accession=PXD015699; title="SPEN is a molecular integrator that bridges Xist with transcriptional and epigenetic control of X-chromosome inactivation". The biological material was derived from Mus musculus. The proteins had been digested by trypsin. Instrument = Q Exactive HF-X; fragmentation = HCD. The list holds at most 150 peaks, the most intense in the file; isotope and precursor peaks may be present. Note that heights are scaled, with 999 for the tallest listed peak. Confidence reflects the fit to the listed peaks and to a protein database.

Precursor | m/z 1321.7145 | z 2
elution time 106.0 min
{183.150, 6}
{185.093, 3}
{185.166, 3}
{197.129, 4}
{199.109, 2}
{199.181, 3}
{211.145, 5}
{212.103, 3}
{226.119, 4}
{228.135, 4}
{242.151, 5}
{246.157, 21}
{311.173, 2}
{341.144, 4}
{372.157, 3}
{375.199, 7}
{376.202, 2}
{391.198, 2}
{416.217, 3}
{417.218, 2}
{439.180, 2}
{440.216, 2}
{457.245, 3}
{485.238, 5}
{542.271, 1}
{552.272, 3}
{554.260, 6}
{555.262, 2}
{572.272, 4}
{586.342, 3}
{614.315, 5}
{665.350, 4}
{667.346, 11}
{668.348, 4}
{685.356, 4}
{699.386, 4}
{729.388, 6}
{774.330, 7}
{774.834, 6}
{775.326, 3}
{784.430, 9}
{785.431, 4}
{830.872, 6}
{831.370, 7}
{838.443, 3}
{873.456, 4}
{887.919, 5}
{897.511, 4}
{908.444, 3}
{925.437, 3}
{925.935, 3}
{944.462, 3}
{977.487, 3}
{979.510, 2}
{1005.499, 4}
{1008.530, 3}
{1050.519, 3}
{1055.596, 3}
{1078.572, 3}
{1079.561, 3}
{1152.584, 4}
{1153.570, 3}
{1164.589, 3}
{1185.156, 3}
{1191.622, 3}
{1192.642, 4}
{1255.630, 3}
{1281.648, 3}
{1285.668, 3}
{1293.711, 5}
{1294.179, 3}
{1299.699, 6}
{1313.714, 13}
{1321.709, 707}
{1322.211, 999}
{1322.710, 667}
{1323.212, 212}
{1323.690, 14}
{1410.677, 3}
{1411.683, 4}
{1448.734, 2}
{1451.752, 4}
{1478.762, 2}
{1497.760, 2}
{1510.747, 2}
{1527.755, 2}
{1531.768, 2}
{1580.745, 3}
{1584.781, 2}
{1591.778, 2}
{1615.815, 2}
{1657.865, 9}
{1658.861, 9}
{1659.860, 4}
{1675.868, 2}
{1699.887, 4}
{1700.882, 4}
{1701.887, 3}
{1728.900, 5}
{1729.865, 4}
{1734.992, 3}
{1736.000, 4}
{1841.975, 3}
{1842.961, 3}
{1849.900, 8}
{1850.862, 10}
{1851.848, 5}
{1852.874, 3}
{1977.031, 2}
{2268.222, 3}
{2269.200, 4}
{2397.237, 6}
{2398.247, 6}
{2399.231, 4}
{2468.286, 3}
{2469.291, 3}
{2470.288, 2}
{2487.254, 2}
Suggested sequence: (-17.03)-QYPISLVLAPTRELAVQIYEEAR
How sure: firm
Close rivals: n/a
PTMs: cyclisation to pyroglutamate on the N-terminus; Bond coverage: 12 of 22; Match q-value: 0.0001; Observed mass: 2641.414 Da; Stretches of unproven order: Q1-P3, A9-E13, A15-V16, Q17-E20
Fragment annotation: 246.157 y2 | 372.157 b3 | 375.199 y3 | 376.202 y3 isotope | 457.245 a4 | 485.238 b4 | 554.260 b5-H2O | 555.262 b5-H2O isotope | 572.272 b5 | 667.346 b6-H2O | 668.348 b6-H2O isotope | 685.356 b6 | 784.430 b7 | 785.431 b7 isotope | 873.456 y15^2 | 897.511 b8 | 908.444 y7 | 1078.572 y9 | 1191.622 y10 | 1321.709 precursor^2 | 1322.211 precursor^2 isotope | 1322.710 precursor^2 2nd isotope | 1323.212 precursor^2 3rd isotope | 1657.865 y14-NH3 | 1658.861 y14-NH3 isotope | 1659.860 y14-NH3 2nd isotope | 1728.900 y15-NH3 | 1734.992 b16 | 1736.000 b16 isotope | 1841.975 y16-NH3 | 2268.222 b20 | 2397.237 b21 | 2398.247 b21 isotope | 2399.231 b21 2nd isotope | 2468.286 b22 | 2469.291 b22 isotope | 2470.288 b22 2nd isotope